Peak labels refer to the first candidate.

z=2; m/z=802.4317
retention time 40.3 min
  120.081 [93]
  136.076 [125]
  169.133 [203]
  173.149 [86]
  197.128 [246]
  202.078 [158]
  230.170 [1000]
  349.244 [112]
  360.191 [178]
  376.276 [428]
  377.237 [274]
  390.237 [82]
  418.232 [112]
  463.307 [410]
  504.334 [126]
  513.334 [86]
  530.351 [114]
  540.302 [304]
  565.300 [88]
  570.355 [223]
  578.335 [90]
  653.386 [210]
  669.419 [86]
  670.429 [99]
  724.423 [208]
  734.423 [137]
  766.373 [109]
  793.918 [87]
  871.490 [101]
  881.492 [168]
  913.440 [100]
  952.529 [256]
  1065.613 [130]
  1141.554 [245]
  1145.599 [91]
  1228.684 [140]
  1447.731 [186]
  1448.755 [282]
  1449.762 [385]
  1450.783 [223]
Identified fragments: 120.08: imm(F), 230.17: whole tag, 376.28: y1+, 390.24: a2+, 418.23: b2+, 463.31: y2+, 565.30: b3+, 578.34: y3+, 766.37: b5+, 793.92: precursor-NH3++, 913.44: b6+, 952.53: y6+, 1141.55: b8+
Rank 1: (tmt)-GMFSNFLDSK(tmt) (prob. 99%)
Modifications: a TMT 6/10/11-plex tag on the N-terminus and a TMT 6/10/11-plex tag on K10
Theoretical neutral mass: 1602.8482 Da
Explained intensity: 40%
Bonds covered: 8 of 9
Order taken from the database: G1-M2

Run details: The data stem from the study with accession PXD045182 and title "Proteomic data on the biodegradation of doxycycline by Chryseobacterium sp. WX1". The sample under study is from Chryseobacterium sp. P567. The sample was digested using trypsin. Instrument and fragmentation method: Orbitrap Exploris 480, HCD.